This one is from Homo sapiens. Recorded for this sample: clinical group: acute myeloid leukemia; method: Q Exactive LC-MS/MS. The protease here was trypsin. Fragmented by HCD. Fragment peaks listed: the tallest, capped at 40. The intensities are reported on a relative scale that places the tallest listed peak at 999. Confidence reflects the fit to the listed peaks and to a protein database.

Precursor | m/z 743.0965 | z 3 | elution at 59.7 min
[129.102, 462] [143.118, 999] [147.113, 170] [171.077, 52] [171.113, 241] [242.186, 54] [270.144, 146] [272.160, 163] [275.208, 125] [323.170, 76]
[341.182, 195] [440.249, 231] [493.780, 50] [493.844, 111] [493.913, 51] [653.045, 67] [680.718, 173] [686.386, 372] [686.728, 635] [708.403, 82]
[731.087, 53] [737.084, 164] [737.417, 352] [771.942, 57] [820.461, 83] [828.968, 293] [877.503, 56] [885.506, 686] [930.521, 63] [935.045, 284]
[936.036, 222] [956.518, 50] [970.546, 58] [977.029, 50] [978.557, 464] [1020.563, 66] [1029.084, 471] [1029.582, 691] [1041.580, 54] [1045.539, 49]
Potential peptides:
  GLTSVINQKLKDDEVAQLKK [99%]
Modified residues: none
Elemental formula: C97H171N27O32
Mass error: +4.2 ppm
Backbone bonds with an ion: 10 of 19
Source protein: L-lactate dehydrogenase B chain (LDHB, P07195)
Protein's organism: Homo sapiens
Order taken from the database: G1-L2, Q8-K11, D13-L18
Fragment matches: 143.118 a2, 1029.582 y18^2+ 13C, 885.506 y15^2+, 1029.084 y18^2+, 978.557 y17^2+, 129.102 y1-H2O, 737.417 p-NH3^3+, 828.968 y14^2+, 935.045 y16^2+, 171.113 b2, 440.249 b5-H2O, 341.182 b4-H2O, 147.113 y1, 737.084 p-H2O^3+, 272.160 b3, 275.208 y2, 820.461 y14-NH3^2+, 1020.563 y18-NH3^2+, 930.521 y8, 771.942 y13^2+, 242.186 KL internal, 977.029 b18^2+, 1045.539 y9